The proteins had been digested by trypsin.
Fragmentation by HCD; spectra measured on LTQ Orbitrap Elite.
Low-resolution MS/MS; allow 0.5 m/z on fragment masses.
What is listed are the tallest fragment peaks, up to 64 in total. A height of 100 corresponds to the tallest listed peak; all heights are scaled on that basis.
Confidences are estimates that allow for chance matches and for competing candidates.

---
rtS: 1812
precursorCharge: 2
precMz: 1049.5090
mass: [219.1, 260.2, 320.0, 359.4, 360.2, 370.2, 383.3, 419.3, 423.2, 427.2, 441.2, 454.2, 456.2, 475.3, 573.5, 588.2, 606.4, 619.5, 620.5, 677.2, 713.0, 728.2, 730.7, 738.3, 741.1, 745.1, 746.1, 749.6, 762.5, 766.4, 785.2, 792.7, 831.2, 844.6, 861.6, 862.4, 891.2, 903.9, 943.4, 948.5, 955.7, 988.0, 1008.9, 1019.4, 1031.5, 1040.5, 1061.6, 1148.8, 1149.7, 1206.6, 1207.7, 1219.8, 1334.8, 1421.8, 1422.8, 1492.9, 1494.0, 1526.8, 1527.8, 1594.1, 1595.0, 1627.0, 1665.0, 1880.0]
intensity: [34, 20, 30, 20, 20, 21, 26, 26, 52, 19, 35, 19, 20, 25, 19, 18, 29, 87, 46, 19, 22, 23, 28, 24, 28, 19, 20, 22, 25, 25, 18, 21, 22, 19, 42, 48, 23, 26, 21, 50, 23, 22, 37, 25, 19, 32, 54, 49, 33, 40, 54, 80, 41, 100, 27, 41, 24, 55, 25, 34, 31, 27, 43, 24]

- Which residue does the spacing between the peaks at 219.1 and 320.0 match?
  Subtraction gives 100.9, which matches the residue mass of threonine (T) (101.0).

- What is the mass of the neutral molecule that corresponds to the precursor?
  By the relation M = (m/z − 1.00728) × 2, M is 2097.003 Da.

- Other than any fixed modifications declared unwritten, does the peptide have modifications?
  Yes. Mods: oxidation on M2.

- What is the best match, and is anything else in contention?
  AM[+15.9949]TGGATASDASISGNAPVYLK
Chance of being right: 99%

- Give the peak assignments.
  b2+ at 219.1, y2+ at 260.2, b3+ at 320.0, b4-H2O+ at 359.4, y3+ at 423.2, b7-H2O+ at 588.2, b7+ at 606.4, y5+ at 619.5, y5+ isotope at 620.5, b8+ at 677.2, y8-NH3+ at 844.6, y8+ at 861.6, y9+ at 948.5, b12-H2O+ at 1019.4, parent-H2O++ at 1040.5, y10+ at 1061.6, y11+ at 1148.8, y11+ isotope at 1149.7, y12+ at 1219.8, y13+ at 1334.8, y14+ at 1421.8, y14+ isotope at 1422.8, y15+ at 1492.9, y15+ isotope at 1494.0, y16+ at 1594.1, y16+ isotope at 1595.0, y17+ at 1665.0, y20+ at 1880.0